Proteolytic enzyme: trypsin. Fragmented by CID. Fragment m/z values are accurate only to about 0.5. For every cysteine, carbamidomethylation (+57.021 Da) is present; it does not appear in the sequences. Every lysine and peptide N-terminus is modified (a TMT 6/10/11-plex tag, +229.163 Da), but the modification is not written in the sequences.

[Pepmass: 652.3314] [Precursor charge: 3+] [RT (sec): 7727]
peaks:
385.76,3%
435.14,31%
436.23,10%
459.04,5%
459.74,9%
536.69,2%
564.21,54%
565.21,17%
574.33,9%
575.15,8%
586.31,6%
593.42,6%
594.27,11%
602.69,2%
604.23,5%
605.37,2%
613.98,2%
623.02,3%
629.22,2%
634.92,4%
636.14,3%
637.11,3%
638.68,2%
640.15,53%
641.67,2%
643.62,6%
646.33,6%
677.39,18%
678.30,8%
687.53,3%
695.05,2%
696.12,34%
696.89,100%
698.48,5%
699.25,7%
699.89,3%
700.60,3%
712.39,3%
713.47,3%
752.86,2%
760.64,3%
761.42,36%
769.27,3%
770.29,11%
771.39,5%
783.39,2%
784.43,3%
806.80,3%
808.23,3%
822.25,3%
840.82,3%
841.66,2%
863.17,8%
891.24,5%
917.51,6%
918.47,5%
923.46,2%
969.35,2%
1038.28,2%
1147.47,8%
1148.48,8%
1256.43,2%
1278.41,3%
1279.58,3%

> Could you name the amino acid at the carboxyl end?
Arginine (R)

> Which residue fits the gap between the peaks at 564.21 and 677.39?
Peak-to-peak difference 113.18; matches leucine or isoleucine (L/I), residue mass 113.08.

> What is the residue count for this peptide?
The peptide has 14 residues.

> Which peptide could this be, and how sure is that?
ENIIAFDDMIEPYR [99%]

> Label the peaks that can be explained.
- y3, 435.14
- y3+i, 436.23
- b6^2, 459.74
- y4, 564.21
- y4+i, 565.21
- b8^2, 574.33
- b3, 586.31
- y9^2, 593.42
- b9^2, 640.15
- y5, 677.39
- y5+i, 678.30
- b10^2, 696.12
- b4, 699.25
- b5, 770.29
- b5+i, 771.39
- y6, 808.23
- b6, 917.51
- y7, 923.46
- y8, 1038.28
- b8, 1147.47
- y10, 1256.43
- b9, 1278.41

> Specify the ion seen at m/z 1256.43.
The signal at m/z 1256.43 corresponds to y10, namely the last 10 residues (AFDDMIEPYR), charge 1+.

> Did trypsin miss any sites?
None present.